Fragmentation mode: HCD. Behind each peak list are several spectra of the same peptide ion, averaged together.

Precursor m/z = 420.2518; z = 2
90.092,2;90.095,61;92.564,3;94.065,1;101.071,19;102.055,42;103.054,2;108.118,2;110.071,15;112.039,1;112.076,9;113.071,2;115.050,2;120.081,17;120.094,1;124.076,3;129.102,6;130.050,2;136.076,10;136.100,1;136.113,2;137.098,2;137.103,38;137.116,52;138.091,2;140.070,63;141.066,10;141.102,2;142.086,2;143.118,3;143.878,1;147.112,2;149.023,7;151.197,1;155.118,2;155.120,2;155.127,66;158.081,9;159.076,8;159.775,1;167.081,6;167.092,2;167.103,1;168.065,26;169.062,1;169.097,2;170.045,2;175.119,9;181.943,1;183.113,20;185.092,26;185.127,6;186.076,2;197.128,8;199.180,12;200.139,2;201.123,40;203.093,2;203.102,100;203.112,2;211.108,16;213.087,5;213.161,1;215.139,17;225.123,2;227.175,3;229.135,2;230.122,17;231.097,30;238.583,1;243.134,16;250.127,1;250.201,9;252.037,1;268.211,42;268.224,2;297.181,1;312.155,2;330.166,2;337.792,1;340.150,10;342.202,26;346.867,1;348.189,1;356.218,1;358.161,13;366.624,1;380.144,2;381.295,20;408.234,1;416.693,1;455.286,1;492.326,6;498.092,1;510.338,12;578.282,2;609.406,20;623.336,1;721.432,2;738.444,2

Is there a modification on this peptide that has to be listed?
Yes, record a heavy SILAC label on K7.

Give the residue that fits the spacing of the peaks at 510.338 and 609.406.
Between the peaks lies a gap of 99.068, matching valine (V), for which the residue mass is 99.068.

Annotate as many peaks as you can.
102.055 → imm E
137.116 → y1-H2O
155.127 → y1
203.102 → a2
213.087 → b2-H2O
231.097 → b2
250.201 → y2-H2O
268.211 → y2
312.155 → b3-H2O
330.166 → b3
340.150 → internal-EVE-H2O
342.202 → internal-VEL
356.218 → internal-ELL
358.161 → internal-EVE
381.295 → y3
455.286 → internal-VELL
492.326 → y4-H2O
510.338 → y4
609.406 → y5
738.444 → y6

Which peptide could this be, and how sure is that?
TEVELLK[+8.0142] - 0.99